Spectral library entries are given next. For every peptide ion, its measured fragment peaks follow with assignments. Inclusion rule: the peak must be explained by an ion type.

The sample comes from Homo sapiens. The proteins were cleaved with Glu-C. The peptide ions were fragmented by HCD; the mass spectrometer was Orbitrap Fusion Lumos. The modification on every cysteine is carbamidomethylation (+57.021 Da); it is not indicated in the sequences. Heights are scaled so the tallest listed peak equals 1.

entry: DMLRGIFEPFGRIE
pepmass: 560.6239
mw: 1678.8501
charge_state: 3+
mz_array: [102.06,120.08,130.05,148.06,219.08,359.70,474.27,621.34,658.37,686.37,717.40,718.39,805.44,829.42,833.44,847.44,934.48,962.48]
intensity_array: [0.15,0.57,0.10,0.15,0.10,0.49,0.26,0.42,0.16,0.29,0.11,1.00,0.10,0.12,0.30,0.06,0.10,0.43]
ion: ["E immonium","F immonium","y1-H2O","y1","a2","y6^2","y4","y5","a6","b6","y12^2","y6","a7","y7-H2O","b7","y7","a8","b8"]
Certainty: 99%

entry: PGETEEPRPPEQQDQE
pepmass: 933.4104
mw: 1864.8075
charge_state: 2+
mz_array: [127.09,155.08,231.10,244.09,254.16,256.13,258.11,259.09,270.11,276.12,284.12,288.12,342.13,360.14,367.16,374.12,385.17,391.15,486.22,496.20,501.19,514.21,615.26,625.25,643.26,695.30,787.35,795.86,851.38,859.89,868.41,896.41,924.41,924.91,925.40,953.39,970.41,993.47,1126.51,1205.56,1206.55,1207.54,1219.56,1220.57,1223.57,1224.57,1334.60,1347.62,1352.61,1475.68,1476.68,1481.65,1482.65,1582.70,1583.70,1590.71,1768.76]
intensity_array: [0.05,0.23,0.05,0.16,0.05,0.09,0.18,0.15,0.05,0.15,0.51,0.04,0.04,0.06,0.15,0.05,0.21,0.05,0.05,0.11,0.07,0.20,0.06,0.10,0.36,0.07,0.08,0.19,0.07,0.09,0.08,0.42,0.09,0.26,0.32,0.05,0.41,0.04,0.06,0.04,0.16,0.16,0.16,0.16,0.79,1.00,0.05,0.10,0.13,0.09,0.13,0.11,0.16,0.10,0.18,0.10,0.04]
ion: ["a2","b2","int. ET","int. QD","int. PR","a3","y2-H2O","y2-NH3","int. GET-H2O","y2","b3","int. GET","int. ETE-H2O","int. ETE","b4-H2O","y3-NH3","b4","y3","a5","b5-H2O","y4-H2O","b5","a6","b6-H2O","b6","int. PPEQQD","b14-NH3^2","b14^2","b15-NH3^2","b15^2","a8","b8","precursor-H2O^2","precursor-NH3^2","precursor-NH3^2 M+1","y8-NH3","y8","b9","y9","y10-H2O","y10-NH3","y10-NH3 M+1","b11","b11 M+1","y10","y10 M+1","y11-H2O","b12","y11","b13","b13 M+1","y12","y12 M+1","y13","y13 M+1","b14","y15"]
Certainty: 99%

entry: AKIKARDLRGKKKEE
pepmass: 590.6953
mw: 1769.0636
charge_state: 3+
mz_array: [130.05,148.06,200.14,259.09,277.10,313.22,405.20,485.30,494.30,526.84,567.01,584.69,585.02,619.40,683.44,718.41,720.92,729.43,738.49,738.98,747.49,766.46,777.46,783.48,785.97,812.01]
intensity_array: [0.01,0.04,0.03,0.06,0.01,0.01,0.03,0.06,1.00,0.01,0.02,0.13,0.22,0.02,0.05,0.01,0.02,0.03,0.01,0.02,0.13,0.02,0.02,0.69,0.08,0.04]
ion: ["y1-H2O","y1","b2","y2-H2O","y2","b3","y3","y8-H2O^2","y8^2","b9^2","y14^3","precursor-H2O^3","precursor-NH3^3","b11^2","b12^2","y6","y12-NH3^2","y12^2","b13-H2O^2","b13-NH3^2","b13^2","b7-NH3","y13-NH3^2","b7","y13^2","b14^2"]
Certainty: 98%

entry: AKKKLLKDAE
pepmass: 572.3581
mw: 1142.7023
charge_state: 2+
mz_array: [84.04,84.08,102.05,148.06,159.08,183.11,187.07,200.14,201.09,219.10,257.20,328.23,334.12,370.28,444.21,454.31,456.33,462.22,463.31,472.79,483.37,489.83,498.83,536.84,537.34,551.40,563.35,563.85,569.41,575.30,664.49,682.50,688.39,810.59,816.48,925.62,944.58,996.66]
intensity_array: [0.11,0.41,0.11,0.43,0.08,0.06,0.17,0.75,0.07,0.30,0.36,0.11,0.08,0.07,0.08,0.18,0.10,0.45,0.42,0.58,0.19,0.11,1.00,0.18,0.22,0.11,0.31,0.35,0.17,0.37,0.09,0.36,0.45,0.12,0.95,0.22,0.93,0.07]
ion: ["E-H2O immonium","K-NH3 immonium","E immonium","y1","int. DA-CO","b2-NH3","int. DA","b2","y2-H2O","y2","int. KK","b3","y3","int. KKL","y4-H2O","b8-H2O^2","b4","y4","b8^2","y8^2","int. KKLL","b9-H2O^2","b9^2","y9^2","y9^2 M+1","b5-H2O","precursor-H2O^2","precursor-H2O^2 M+1","b5","y5","b6-H2O","b6","y6","b7","y7","b8","y8","b9"]
Certainty: 99%